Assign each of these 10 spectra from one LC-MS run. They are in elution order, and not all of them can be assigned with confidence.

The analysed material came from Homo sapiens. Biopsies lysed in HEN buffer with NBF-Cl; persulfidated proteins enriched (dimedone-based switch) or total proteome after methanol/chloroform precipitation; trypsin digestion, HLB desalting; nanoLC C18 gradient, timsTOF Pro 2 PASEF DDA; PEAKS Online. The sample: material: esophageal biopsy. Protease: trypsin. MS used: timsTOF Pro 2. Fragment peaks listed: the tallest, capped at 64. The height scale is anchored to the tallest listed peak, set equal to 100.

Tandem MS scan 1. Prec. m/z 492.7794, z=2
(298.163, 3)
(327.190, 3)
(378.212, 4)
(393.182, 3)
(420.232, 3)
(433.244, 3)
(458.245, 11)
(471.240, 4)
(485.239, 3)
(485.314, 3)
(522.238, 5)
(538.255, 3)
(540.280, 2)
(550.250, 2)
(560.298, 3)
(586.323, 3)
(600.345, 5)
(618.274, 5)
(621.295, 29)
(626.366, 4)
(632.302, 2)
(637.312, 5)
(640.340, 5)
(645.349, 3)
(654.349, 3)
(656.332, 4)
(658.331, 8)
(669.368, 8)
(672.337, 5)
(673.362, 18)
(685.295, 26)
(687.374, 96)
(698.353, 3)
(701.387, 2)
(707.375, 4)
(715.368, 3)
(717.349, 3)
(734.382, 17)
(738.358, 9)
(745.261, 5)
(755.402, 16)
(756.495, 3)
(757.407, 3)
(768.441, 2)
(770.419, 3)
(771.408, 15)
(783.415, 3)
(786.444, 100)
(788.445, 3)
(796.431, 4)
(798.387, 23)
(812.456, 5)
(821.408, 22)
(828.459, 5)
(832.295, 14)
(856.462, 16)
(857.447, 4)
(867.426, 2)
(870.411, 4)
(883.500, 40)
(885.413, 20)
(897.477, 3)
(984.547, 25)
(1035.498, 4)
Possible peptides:
1. TPVSDRVT[-18.0106]K (prob. 35%)
2. none of these (prob. 65%)
Fragment annotation:
485.314	y4
600.345	y5
687.374	y6
786.444	y7
883.500	y8
656.332	b6
755.402	b7
378.212	b7²⁺
669.368	y6-H2O
768.441	y7-H2O
433.244	y8-H2O²⁺
821.408	b8-NH3
984.547	parent

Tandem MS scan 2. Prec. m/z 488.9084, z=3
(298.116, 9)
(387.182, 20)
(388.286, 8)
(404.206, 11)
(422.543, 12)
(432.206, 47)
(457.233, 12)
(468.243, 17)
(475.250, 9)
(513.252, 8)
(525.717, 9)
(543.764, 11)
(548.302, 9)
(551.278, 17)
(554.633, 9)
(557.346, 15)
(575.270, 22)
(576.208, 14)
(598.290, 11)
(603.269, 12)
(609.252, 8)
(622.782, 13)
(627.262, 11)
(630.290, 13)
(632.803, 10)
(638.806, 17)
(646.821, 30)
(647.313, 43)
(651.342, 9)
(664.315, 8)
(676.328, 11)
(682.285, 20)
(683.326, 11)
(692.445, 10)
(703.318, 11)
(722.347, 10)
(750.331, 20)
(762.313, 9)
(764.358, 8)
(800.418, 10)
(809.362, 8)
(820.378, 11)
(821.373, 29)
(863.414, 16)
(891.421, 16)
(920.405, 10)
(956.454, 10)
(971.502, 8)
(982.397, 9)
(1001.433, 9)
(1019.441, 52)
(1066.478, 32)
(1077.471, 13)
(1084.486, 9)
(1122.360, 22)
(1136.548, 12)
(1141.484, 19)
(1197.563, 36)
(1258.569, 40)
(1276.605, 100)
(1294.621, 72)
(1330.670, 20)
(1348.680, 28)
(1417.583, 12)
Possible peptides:
1. VAPLQESIQAQEK and an aluminium ion in place of three protons (+23.958 Da), position not fixed by the fragments (prob. 90%)
Organism: Homo sapiens
Fragment annotation:
404.206	y3
475.250	y4
1084.486	y9
1197.563	y10
1294.621	y11
683.326	y12²⁺
387.182	y3-NH3
457.233	y4-H2O
1066.478	y9-H2O
1276.605	y11-H2O
638.806	y11-H2O²⁺

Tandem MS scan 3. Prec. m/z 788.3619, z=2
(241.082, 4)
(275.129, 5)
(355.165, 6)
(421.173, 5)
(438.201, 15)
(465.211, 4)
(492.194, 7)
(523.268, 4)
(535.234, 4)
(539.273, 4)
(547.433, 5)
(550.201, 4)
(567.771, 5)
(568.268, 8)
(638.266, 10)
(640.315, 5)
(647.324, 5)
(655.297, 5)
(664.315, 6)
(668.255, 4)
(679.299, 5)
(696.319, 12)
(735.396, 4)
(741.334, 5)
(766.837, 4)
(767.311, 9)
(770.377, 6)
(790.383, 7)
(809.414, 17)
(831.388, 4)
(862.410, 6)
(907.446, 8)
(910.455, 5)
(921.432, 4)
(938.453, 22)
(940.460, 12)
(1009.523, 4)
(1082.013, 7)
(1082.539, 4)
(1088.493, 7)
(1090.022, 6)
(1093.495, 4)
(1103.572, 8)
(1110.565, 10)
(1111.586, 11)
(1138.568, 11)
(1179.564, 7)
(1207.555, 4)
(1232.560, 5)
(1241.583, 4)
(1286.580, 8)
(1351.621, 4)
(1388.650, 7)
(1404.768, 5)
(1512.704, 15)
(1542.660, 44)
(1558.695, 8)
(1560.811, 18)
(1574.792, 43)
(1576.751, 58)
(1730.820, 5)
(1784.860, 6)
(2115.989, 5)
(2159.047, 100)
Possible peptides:
1. LQNDPQLEAEYQQ (prob. 85%)
2. none of these (prob. 15%)
Organism: Homo sapiens
Fragment annotation:
275.129	y2
438.201	y3
638.266	y5
767.311	y6
568.268	b5
696.319	b6
809.414	b7
938.453	b8
421.173	y3-NH3
550.201	y4-NH3
862.410	y7-H2O
1088.493	y9-NH3
679.299	b6-NH3
921.432	b8-NH3
910.455	a8

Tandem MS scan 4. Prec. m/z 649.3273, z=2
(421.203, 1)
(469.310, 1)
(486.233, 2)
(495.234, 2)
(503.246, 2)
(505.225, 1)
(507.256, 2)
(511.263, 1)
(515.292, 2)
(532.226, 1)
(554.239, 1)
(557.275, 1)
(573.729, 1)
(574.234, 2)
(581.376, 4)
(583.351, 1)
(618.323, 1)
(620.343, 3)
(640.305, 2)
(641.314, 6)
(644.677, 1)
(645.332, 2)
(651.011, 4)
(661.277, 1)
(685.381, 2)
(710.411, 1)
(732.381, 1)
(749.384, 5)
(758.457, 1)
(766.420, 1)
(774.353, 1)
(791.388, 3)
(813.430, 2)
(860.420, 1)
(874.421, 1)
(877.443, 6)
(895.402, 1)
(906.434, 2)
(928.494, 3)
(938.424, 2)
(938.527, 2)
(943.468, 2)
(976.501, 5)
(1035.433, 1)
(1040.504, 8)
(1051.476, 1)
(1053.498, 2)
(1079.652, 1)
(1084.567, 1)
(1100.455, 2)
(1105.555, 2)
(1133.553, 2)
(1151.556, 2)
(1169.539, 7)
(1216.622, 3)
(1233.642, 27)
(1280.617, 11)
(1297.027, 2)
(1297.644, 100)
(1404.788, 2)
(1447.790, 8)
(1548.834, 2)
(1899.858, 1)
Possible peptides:
1. KEYQELM[+15.9949]NVK (prob. 99%)
Fragment annotation:
507.256	y4
620.343	y5
749.384	y6
877.443	y7
1040.504	y8
1169.539	y9
421.203	b3
791.388	b6
938.424	b7
685.381	y6-CH4SO
860.420	y7-NH3
976.501	y8-CH4SO
1105.555	y9-CH4SO
661.277	b5-NH3
774.353	b6-NH3
874.421	b7-CH4SO
1035.433	b8-NH3
1297.644	parent

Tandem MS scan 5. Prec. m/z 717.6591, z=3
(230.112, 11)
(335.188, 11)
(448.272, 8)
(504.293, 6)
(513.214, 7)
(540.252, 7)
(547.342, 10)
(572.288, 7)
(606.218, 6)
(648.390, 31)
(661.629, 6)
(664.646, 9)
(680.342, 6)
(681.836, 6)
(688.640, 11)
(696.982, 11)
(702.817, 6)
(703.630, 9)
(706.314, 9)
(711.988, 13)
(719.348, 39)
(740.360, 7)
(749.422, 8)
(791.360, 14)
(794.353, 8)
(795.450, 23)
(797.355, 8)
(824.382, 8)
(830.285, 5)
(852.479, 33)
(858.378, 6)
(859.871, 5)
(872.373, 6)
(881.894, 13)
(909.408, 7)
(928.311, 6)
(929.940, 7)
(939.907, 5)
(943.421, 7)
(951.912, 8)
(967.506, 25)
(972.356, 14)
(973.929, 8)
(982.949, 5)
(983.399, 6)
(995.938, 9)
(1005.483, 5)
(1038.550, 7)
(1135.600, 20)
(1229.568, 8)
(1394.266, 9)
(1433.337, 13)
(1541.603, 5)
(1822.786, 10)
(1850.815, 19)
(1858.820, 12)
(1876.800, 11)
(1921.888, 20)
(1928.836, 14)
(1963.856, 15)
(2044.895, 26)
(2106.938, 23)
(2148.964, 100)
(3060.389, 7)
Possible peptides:
1. AASADSTTEGTPADGFTVLSTK with an aluminium ion in place of three protons (+23.958 Da) (unlocalised) (prob. 90%)
Organism: Homo sapiens
Fragment annotation:
335.188	y3
448.272	y4
547.342	y5
648.390	y6
795.450	y7
852.479	y8
967.506	y9
1038.550	y10
1135.600	y11
1850.815	y18
1921.888	y19
230.112	b3
995.938	y20-H2O²⁺
711.988	parent-NH3³⁺

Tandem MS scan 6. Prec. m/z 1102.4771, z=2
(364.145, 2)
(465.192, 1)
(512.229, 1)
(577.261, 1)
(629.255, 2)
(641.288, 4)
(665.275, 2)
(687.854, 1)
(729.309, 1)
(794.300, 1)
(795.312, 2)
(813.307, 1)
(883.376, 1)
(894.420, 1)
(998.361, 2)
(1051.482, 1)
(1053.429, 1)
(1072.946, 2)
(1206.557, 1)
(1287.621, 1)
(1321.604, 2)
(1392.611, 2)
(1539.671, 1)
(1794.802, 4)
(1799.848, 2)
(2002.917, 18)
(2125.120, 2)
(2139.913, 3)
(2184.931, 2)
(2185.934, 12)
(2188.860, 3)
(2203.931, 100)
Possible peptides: no confident match

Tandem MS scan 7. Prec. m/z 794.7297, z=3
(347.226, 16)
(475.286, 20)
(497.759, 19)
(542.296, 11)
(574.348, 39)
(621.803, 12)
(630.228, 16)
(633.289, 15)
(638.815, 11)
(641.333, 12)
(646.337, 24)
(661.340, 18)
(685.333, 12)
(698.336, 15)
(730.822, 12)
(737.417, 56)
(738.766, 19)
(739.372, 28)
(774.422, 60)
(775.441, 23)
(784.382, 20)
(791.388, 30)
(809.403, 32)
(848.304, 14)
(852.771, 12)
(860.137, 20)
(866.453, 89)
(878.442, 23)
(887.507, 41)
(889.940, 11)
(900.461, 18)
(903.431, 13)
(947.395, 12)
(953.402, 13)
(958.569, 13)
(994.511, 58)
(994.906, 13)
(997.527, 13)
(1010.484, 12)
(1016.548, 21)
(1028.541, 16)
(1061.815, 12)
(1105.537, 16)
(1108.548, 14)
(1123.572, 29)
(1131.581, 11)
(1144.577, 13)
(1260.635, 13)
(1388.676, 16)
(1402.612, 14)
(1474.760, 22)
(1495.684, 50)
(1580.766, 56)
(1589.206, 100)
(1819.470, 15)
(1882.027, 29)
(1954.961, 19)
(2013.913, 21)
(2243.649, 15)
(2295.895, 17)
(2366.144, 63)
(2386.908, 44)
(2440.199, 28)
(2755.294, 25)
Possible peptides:
1. LKQAWFIENEEQEYVQTVK (prob. 99%)
Organism: Homo sapiens
Fragment annotation:
347.226	y3
475.286	y4
574.348	y5
737.417	y6
866.453	y7
994.511	y8
497.759	y8²⁺
1495.684	y12
774.422	b6
887.507	b7
1016.548	b8
1388.676	b11
1105.537	y9-H2O
621.803	b10-NH3²⁺

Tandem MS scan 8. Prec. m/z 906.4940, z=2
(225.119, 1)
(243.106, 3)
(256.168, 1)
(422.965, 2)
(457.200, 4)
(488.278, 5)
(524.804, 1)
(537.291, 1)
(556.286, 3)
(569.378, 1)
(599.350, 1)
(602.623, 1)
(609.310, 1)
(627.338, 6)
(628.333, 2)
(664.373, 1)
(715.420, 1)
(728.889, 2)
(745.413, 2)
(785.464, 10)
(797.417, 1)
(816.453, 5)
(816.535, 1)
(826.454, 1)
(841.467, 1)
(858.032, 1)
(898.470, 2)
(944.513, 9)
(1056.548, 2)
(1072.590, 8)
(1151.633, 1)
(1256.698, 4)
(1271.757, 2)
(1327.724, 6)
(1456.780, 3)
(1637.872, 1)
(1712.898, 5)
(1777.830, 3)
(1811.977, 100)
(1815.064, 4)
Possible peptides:
1. VE[+14.0157]LEAALQQAKEELAR (prob. 85%)
2. none of these (prob. 15%)
Organism: Homo sapiens
Fragment annotation:
488.278	y4
745.413	y6
816.453	y7
944.513	y8
1072.590	y9
1256.698	y11
1327.724	y12
664.373	y12²⁺
1456.780	y13
728.889	y13²⁺
1712.898	y15
627.338	b6
1637.872	b15
225.119	b2-H2O
1811.977	parent

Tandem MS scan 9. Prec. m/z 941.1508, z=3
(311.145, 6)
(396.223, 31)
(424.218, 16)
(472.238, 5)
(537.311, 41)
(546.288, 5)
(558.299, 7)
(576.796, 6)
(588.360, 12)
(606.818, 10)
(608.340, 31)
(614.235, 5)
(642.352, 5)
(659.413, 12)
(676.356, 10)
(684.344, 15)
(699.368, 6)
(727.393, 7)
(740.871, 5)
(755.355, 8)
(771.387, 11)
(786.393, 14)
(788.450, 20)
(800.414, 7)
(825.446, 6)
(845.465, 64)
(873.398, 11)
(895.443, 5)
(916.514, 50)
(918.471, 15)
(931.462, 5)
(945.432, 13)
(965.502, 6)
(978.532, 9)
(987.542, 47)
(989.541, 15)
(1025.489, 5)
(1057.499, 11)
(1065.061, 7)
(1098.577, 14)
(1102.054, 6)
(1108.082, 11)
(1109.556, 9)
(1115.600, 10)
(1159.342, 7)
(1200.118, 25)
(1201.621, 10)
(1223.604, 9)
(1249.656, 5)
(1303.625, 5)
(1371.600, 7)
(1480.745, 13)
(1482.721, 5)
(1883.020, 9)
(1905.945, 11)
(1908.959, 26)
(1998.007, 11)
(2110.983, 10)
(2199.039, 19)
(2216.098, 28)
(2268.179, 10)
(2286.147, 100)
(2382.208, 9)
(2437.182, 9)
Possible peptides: unidentified

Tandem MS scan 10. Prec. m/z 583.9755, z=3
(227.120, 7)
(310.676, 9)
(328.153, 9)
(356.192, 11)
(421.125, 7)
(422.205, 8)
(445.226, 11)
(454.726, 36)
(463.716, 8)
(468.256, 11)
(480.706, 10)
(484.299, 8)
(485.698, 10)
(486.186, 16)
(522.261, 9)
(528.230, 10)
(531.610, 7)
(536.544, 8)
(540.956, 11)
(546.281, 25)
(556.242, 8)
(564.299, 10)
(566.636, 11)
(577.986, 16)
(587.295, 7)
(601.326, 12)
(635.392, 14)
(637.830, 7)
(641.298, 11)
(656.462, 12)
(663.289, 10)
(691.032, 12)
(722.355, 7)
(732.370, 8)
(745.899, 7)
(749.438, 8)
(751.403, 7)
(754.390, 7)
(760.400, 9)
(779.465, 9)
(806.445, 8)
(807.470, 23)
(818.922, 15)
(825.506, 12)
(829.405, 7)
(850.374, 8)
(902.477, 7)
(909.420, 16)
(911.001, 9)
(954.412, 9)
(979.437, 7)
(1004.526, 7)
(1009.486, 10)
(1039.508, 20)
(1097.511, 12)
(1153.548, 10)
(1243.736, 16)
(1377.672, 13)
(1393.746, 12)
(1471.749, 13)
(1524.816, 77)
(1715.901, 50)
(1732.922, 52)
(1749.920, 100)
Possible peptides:
1. LAKDSSADRFLNSLGR (prob. 25%)
2. PQLLQNINGIIEAFR plus an aluminium ion in place of three protons (+23.958 Da), site not determined (prob. 10%)
3. none of these (prob. 65%)
More than one sequence is compatible with the scan.
Fragment annotation (top candidate):
806.445	y7
818.922	y15²⁺
546.281	b10²⁺
577.986	parent-H2O³⁺
1749.920	parent